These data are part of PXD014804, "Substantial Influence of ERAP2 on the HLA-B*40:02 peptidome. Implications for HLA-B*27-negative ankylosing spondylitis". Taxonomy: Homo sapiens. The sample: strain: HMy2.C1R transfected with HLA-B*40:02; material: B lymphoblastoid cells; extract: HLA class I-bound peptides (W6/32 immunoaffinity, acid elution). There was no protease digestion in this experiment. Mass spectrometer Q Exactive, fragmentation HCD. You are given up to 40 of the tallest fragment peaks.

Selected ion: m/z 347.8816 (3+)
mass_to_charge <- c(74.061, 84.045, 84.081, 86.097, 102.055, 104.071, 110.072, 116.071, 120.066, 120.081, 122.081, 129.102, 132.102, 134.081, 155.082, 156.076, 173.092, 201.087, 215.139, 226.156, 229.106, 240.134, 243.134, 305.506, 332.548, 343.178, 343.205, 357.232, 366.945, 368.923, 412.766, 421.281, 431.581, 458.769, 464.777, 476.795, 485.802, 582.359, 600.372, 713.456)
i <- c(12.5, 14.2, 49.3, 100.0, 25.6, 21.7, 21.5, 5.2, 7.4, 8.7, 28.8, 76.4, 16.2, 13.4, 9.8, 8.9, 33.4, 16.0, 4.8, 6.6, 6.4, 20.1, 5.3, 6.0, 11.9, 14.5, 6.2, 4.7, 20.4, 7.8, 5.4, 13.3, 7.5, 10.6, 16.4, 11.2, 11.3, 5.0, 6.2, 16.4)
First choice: AEKPKVKEI
Match probability: 99%
Mods: none
Chemical formula: C47H84N12O14
Calculated mass: 1040.6230 Da
Error: -0.0 ppm
Matched intensity: 48%
Bonds covered: 4 of 8
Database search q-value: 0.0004
Protein: DNA (cytosine-5)-methyltransferase 3A (DNMT3A, Q9Y6K1)
Position in protein: 462-470
Organism: Homo sapiens
Precursor neutral mass: 1040.623 Da
Residues the ladder does not order: P4-E8
Identified fragments: y1 (132.102), y6 (713.456), y6²⁺ (357.232), y7²⁺ (421.281), y8²⁺ (485.802), b2 (201.087), y2-H2O (243.134), y7-NH3²⁺ (412.766), y8-H2O²⁺ (476.795), a2 (173.092), int PKVKE (582.359), imm. E-H2O (84.045), imm. K-NH3 (84.081), imm. L/I (86.097), imm. E (102.055)